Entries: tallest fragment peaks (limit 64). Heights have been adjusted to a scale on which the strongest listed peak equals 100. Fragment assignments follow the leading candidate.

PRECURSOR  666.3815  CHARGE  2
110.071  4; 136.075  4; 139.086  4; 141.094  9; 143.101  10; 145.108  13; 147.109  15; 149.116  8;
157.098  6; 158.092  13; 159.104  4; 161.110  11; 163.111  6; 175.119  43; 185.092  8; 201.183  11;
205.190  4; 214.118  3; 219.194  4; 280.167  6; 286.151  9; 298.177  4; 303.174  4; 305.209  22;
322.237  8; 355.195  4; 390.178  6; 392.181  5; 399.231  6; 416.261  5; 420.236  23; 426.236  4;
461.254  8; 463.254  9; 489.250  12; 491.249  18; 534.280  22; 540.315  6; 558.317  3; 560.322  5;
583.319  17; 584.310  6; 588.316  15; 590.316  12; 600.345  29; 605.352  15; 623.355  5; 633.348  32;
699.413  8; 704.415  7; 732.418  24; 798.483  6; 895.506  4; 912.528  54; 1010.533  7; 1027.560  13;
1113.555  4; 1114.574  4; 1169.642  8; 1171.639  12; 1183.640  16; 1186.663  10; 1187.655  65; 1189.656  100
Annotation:
y1	175.119
y3	303.174
y4	416.261
y6	600.345
y7	699.413
y8	798.483
y9	912.528
b1	420.236
b2	534.280
b3	633.348
b4	732.418
y1-NH3	158.092
y3-NH3	286.151
y4-NH3	399.231
y6-NH3	583.319
y9-NH3	895.506
a3	605.352
int. PSL-H2O	280.167
int. PSL	298.177
int. PSLG	355.195
int. PSLGA	426.236
First choice: [+304.2054]-DNVVPSLGAR
Estimated confidence: 0.99
Modified residues: an iTRAQ 8-plex tag on the N-terminus; Theoretical neutral mass: 1330.7512 Da; Explained intensity: 39%; Neutral mass: 1330.748 Da; Order not fixed by the main ion series: P5-S6, G8-A9

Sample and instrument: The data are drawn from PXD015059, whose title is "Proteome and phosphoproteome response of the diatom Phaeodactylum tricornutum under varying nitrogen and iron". Sample: Phaeodactylum tricornutum. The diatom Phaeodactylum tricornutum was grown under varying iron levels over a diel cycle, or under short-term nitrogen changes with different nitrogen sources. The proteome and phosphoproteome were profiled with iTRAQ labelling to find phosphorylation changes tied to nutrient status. Experimental condition: material: cells. Digestion protease: trypsin. Spectra from LTQ Orbitrap Velos.